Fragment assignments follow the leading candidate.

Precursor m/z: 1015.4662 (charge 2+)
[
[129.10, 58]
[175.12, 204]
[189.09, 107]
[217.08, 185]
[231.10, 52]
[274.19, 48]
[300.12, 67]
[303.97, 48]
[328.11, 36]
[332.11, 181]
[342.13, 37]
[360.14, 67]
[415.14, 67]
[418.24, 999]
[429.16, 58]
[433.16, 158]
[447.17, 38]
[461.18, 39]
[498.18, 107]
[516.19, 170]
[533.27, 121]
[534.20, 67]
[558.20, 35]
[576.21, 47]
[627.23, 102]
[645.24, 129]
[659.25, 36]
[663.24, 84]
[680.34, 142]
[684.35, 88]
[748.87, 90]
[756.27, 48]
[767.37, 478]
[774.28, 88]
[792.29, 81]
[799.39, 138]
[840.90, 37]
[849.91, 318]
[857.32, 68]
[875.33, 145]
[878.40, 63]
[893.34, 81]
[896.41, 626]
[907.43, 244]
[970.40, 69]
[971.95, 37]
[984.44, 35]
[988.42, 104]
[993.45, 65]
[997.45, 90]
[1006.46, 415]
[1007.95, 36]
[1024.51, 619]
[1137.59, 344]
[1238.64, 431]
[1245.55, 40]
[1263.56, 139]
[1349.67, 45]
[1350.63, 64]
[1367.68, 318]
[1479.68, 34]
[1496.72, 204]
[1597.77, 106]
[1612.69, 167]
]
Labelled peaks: 175.12 is y1 +R, 274.19 is y2 +V, 418.24 is y4 +GS, 533.27 is y5 +D, 680.34 is y6 +F, 767.37 is y7 +S, 896.41 is y8 +E, 1024.51 is y9 +K, 1137.59 is y10 +L, 1238.64 is y11 +T, 1367.68 is y12 +E, 684.35 is y12(2+), 1496.72 is y13 +E, 748.87 is y13(2+), 1597.77 is y14 +T, 799.39 is y14(2+), 849.91 is y15(2+) +T, 907.43 is y16(2+) +D, 971.95 is y17(2+) +E, 217.08 is b2 +SE, 332.11 is b3 +D, 433.16 is b4 +T, 534.20 is b5 +T, 663.24 is b6 +E, 792.29 is b7 +E, 893.34 is b8 +T, 1263.56 is b11 +LKE, 1612.69 is b14 +SFD, 878.40 is y8-H2O, 1349.67 is y12-H2O, 1479.68 is y13-NH3, 840.90 is y15-H2O(2+), 415.14 is b4-H2O, 516.19 is b5-H2O, 645.24 is b6-H2O, 774.28 is b7-H2O, 875.33 is b8-H2O, 988.42 is b9-H2O, 1245.55 is b11-H2O, 189.09 is a2, 1006.46 is precursor-H2O(2+), 231.10 is int(TE), 342.13 is int(TEE-H2O), 360.14 is int(TEE), 447.17 is int(EDTT), 461.18 is int(TTEE)
Sequence: SEDTTEETLKESFDGSVR, probability 99%
Elemental formula: C83H132N22O37 | Theoretical neutral mass: 2028.9124 Da | Precursor error: +2.7 ppm | Matched intensity: 89% | Species: Homo sapiens | Neutral mass: 2028.918 Da | Termini: one end was not made by the enzyme | Order not shown by the fragments: G15-S16

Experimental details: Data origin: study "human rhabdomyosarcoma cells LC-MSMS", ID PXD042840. The sample analysed here came from Homo sapiens. Proteins were cut into peptides with trypsin. Peptides were fragmented with HCD and the spectra were recorded on Q Exactive HF.